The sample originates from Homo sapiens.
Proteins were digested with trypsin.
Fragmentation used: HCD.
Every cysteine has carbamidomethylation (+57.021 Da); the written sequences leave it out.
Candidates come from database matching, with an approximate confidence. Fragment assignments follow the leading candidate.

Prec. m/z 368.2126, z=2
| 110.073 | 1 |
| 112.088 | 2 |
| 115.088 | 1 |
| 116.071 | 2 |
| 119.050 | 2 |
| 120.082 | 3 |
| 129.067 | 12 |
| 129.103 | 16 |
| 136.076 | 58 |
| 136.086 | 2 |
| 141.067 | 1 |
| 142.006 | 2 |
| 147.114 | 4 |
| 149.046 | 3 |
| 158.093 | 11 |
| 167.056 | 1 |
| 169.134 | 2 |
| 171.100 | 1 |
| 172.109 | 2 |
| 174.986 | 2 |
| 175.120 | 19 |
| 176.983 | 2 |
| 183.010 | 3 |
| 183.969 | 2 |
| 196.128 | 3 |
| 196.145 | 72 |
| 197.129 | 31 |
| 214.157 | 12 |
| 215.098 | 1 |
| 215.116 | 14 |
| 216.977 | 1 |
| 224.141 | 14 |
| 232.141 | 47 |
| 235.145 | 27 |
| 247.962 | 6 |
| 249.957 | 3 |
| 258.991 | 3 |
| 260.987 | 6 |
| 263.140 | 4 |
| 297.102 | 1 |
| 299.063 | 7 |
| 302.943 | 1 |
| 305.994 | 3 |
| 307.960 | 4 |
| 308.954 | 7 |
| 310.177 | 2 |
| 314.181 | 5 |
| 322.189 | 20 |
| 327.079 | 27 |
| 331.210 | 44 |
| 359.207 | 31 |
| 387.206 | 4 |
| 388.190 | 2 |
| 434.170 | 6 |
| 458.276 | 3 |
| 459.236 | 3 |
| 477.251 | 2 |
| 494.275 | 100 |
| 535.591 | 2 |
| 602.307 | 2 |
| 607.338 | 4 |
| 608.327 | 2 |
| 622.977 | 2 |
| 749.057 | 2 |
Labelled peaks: 175.120 y1, 232.141 y2, 331.210 y3, 494.275 y4, 158.093 y1-17, 215.116 y2-17, 314.181 y3-17, 477.251 y4-17, 224.141 b2-18, 387.206 b3-18, 388.190 b3-17, 214.157 a2, 359.207 p-18^2, 235.145 internal YV-28, 263.140 internal YV, 112.088 immonium R-17, 136.076 immonium Y
Peptide: QIYVGR (prob. 0.95)
Mods: none
Backbone bonds with an ion: 4 of 5
Precursor neutral mass: 734.411 Da
Order not fixed by the main ion series: Q1-I2